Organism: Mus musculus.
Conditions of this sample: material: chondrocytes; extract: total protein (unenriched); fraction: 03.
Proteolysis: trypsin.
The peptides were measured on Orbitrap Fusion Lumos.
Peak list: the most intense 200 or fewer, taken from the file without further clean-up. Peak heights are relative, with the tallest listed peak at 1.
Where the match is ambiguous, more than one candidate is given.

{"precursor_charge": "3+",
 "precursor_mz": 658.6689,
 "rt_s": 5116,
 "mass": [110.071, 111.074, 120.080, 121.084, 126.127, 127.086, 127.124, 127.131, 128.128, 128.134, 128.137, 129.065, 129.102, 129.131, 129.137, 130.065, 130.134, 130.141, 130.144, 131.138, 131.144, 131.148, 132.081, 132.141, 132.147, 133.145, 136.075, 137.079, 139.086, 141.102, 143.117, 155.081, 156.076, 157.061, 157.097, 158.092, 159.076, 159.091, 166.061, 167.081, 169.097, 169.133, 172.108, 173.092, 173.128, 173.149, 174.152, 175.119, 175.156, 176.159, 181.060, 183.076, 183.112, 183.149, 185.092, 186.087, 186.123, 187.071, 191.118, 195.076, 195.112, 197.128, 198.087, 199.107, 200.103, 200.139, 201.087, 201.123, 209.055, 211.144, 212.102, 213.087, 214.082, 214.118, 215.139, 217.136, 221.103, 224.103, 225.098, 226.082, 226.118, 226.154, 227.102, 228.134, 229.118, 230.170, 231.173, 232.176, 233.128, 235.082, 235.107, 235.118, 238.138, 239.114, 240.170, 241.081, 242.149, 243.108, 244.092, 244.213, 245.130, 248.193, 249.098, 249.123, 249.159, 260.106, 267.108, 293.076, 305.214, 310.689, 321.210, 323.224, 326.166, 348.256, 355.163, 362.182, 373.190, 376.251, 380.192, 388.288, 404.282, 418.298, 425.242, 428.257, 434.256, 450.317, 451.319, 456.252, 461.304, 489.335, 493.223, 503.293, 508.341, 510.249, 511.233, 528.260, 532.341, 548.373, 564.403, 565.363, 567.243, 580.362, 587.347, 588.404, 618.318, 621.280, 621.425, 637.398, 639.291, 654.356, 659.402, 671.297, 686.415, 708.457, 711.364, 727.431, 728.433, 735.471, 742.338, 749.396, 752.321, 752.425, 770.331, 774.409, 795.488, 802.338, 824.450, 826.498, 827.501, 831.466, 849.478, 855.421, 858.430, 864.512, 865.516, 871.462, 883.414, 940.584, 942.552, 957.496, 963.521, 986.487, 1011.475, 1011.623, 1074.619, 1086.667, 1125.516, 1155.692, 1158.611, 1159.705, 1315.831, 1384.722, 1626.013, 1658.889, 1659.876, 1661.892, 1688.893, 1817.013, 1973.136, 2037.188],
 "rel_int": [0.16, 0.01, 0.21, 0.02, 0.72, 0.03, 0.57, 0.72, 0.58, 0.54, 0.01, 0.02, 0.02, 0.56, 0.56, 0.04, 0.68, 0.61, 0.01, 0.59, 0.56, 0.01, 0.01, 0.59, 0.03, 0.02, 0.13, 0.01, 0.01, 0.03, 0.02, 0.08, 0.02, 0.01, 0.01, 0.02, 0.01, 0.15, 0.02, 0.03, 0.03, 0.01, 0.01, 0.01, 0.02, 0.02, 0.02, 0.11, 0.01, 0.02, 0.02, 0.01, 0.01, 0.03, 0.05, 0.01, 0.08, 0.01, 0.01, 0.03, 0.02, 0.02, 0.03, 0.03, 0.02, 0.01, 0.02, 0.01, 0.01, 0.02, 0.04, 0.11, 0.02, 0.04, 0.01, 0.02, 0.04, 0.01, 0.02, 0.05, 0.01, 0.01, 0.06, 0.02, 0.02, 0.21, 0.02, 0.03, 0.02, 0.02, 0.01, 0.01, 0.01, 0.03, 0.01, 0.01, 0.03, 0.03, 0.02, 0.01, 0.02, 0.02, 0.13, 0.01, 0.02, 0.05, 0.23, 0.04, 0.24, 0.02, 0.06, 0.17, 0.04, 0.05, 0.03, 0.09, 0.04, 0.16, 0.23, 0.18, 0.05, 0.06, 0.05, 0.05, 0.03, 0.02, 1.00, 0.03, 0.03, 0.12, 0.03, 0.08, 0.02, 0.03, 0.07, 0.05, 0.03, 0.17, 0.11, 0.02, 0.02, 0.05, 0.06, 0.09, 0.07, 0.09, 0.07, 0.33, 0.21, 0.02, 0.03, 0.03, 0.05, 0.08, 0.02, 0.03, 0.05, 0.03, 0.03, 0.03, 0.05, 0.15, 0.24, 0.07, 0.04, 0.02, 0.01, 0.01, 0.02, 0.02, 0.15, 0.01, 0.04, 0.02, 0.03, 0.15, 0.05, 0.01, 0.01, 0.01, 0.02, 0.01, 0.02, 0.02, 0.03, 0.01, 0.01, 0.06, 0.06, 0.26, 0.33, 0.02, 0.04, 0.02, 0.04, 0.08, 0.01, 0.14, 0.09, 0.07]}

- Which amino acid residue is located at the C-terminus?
  K, lysine.

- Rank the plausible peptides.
  EHIMQMLQNPDWK(tmtpro) (99%)

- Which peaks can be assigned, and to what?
  451.319  y1
637.398  y2
752.425  y3
849.478  y4
425.242  y4^2
963.521  y5
267.108  b2
380.192  b3
511.233  b4
639.291  b5
770.331  b6
883.414  b7
1011.475  b8
1125.516  b9
310.689  y2-17^2
831.466  y4-18
249.098  b2-18
362.182  b3-18
493.223  b4-18
621.280  b5-18
752.321  b6-18
239.114  a2
742.338  a6
855.421  a7
373.190  internal IMQ
510.249  internal HIMQ
110.071  immonium H
159.091  immonium W
305.214  whole tag
126.127  reporter ion
127.124  reporter ion
127.131  reporter ion
128.128  reporter ion
128.134  reporter ion
128.137  reporter ion
129.131  reporter ion
129.137  reporter ion
130.134  reporter ion
130.141  reporter ion
130.144  reporter ion
131.138  reporter ion
131.144  reporter ion
131.148  reporter ion
132.141  reporter ion
132.147  reporter ion
133.145  reporter ion
111.074  immonium H isotope

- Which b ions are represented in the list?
  b2, b3, b4, b5, b6, b7, b8 and b9.

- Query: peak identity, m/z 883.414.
  At m/z 883.414 the ion is b7, which denotes the first 7 residues (EHIMQML), charge 1+.

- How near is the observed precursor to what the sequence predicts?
  Calc. m/z 658.6681, error +1.3 ppm.

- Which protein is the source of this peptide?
  Importin-5 (Ipo5, Q8BKC5), residues 361 to 373.